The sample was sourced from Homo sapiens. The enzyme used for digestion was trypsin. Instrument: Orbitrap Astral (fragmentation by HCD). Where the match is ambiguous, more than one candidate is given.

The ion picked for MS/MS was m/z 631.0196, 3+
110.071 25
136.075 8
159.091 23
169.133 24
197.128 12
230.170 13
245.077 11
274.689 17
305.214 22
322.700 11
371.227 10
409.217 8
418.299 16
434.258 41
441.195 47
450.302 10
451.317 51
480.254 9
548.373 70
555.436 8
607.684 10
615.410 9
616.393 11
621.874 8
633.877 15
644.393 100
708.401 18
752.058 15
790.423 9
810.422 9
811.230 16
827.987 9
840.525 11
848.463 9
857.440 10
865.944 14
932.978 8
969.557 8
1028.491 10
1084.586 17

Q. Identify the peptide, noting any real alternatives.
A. [TMTpro]-EPLPVEDVC[Carbamidomethyl]PK[TMTpro]
Probability: 99%
Alternative assignments: none

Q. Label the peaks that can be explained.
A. [(169.133, "int(PV-CO)"), (197.128, "int(PV)"), (245.077, "int(ED)"), (274.689, "y2^2"), (305.214, "cleaved tag"), (434.258, "b1"), (441.195, "int(PVED)"), (451.317, "y1"), (548.373, "y2"), (616.393, "a3"), (644.393, "b3"), (708.401, "y3"), (840.525, "b5"), (969.557, "b6"), (1084.586, "b7")]

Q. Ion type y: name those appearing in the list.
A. y1, y2 and y3.

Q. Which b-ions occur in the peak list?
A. b1, b3, b5, b6 and b7.

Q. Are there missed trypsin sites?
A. Missed cleavages: none.

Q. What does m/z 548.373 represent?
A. The peak at m/z 548.373 is assigned to y2, which represents the last 2 residues (PK), charge 1+.